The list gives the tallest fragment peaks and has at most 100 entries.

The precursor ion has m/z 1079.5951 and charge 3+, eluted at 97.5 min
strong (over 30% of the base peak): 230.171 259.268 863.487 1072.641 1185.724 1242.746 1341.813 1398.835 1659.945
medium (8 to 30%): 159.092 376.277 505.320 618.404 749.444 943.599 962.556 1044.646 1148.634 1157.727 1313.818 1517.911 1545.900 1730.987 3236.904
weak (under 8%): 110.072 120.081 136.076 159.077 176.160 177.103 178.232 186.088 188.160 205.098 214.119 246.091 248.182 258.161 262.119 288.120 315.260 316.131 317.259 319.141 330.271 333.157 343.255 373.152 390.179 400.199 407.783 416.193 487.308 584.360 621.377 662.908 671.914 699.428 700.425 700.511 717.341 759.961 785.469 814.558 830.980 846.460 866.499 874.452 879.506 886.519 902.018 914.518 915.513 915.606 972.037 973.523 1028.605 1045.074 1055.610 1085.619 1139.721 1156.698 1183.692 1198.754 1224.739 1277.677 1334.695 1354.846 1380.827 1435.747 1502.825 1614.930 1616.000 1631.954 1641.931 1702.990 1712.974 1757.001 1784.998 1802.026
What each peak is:
m/z 1242.75: b7
m/z 1072.64: b5
m/z 1398.84: b9
m/z 1659.95: b11
m/z 1341.81: b8
m/z 1185.72: b6
m/z 230.17: tag ion
m/z 863.49: y5
m/z 1044.65: a5
m/z 505.32: y2
m/z 376.28: y1
m/z 1313.82: a8
m/z 1730.99: b12
m/z 1545.90: b10
m/z 943.60: b4
m/z 618.40: y3
m/z 962.56: y6
m/z 1157.73: a6
m/z 749.44: y4
m/z 1517.91: a10
m/z 1148.63: y7
m/z 159.09: imm(W)
m/z 915.61: a4
m/z 1631.95: a11
m/z 1802.03: b13
m/z 120.08: imm(F)
m/z 1641.93: b11-H2O
m/z 700.51: b2
m/z 846.46: y5-NH3
m/z 1334.70: y9
m/z 814.56: b3
m/z 343.26: b1
m/z 1224.74: b7-H2O
m/z 1785.00: b13-NH3
m/z 487.31: y2-H2O
m/z 1702.99: a12
m/z 1380.83: b9-H2O
m/z 400.20: int(WVN)
m/z 214.12: int(VN)
m/z 1277.68: y8
m/z 373.15: int(GEW)
m/z 186.09: int(NA)
m/z 288.12: int(TGE)
m/z 1712.97: b12-H2O
m/z 262.12: int(FN)
m/z 390.18: int(GFNA)
m/z 1435.75: y10
m/z 315.26: a1
m/z 316.13: int(EW)
m/z 1045.07: b16(2+)
m/z 319.14: int(GFN)
m/z 972.04: b15-NH3(2+)
m/z 246.09: int(NM)
m/z 177.10: int(GF-CO)
m/z 1055.61: b5-NH3
m/z 584.36: b6-H2O(2+)
m/z 205.10: int(GF)
m/z 333.16: int(FNA)
m/z 407.78: b3(2+)
m/z 159.08: int(TG)
ID: [+229.1629]-LK[+229.1629]NEEIGVGFNAATGEWVNMIEK[+229.1629] (confident)
Mods: a TMT 6/10/11-plex tag on the N-terminus, a TMT 6/10/11-plex tag on K2 and a TMT 6/10/11-plex tag on K23
Precursor error: +3.6 ppm
Explained intensity: 80%
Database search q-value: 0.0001
Protein: Chaperonin GroEL (groEL, P28598)
Precursor neutral mass: 3235.763 Da
Order taken from the database: none

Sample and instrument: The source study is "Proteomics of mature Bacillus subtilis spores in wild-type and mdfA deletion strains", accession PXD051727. This sample is of Bacillus subtilis PY79 origin. The proteins had been digested by trypsin. Instrument = Orbitrap Fusion.